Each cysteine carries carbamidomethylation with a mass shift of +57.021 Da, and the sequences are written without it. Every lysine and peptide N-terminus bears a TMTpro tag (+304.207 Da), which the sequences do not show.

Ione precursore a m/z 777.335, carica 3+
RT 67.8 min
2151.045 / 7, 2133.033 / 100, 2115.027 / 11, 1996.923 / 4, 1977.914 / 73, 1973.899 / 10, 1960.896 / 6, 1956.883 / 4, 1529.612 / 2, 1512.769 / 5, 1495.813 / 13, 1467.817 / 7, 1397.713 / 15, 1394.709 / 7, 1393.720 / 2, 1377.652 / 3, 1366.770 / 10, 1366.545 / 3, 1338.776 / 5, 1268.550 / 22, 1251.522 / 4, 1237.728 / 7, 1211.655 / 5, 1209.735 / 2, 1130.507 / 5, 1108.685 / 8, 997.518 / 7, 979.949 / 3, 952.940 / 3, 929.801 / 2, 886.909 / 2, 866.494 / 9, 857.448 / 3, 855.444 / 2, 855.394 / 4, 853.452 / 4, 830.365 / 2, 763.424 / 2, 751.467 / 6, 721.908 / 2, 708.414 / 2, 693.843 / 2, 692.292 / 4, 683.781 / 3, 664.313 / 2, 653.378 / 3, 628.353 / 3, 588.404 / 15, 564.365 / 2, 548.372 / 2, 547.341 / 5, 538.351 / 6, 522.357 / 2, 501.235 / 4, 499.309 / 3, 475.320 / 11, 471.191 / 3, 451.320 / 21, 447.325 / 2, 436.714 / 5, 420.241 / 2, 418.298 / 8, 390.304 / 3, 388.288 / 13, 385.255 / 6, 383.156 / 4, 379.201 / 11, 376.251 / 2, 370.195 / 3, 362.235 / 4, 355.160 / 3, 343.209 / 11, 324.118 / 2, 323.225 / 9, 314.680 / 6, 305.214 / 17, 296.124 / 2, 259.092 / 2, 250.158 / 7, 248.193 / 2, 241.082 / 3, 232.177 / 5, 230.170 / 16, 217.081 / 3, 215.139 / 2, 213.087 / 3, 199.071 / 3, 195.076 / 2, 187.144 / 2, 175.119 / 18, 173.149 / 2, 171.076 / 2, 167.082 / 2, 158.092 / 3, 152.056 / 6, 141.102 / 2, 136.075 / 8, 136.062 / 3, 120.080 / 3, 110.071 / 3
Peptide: GLLYDS[+79.9663]S[+79.9663]EEDEERPAR
Estimated confidence: high
Molecular formula: C85[13C]7H147N23[15N]2O41P2; Intensity explained: 22%; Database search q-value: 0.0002; Organism: Mus musculus; Order not fixed by the main ion series: P14-A15
Assignments: {"136.075": "immonium Y", "158.092": "y1-NH3", "175.119": "y1", "250.158": "y4++", "305.214": "cleaved tag", "314.680": "y5++", "343.209": "y3", "362.235": "b1", "370.195": "y6-H2O++", "379.201": "y6++", "436.714": "y7++", "447.325": "a2", "475.320": "b2", "499.309": "y4", "501.235": "y8++", "588.404": "b3", "628.353": "y5", "751.467": "b4", "855.394": "y7-NH3", "866.494": "b5", "1130.507": "y9"}

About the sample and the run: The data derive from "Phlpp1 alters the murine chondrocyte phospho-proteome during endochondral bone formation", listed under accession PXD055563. The biological material was derived from Mus musculus. Sample conditions: material: chondrocytes; extract: phosphopeptide enriched (Fe-NTA); fraction: 10. Proteins were subjected to digestion with trypsin. The spectra were recorded on Orbitrap Fusion Lumos.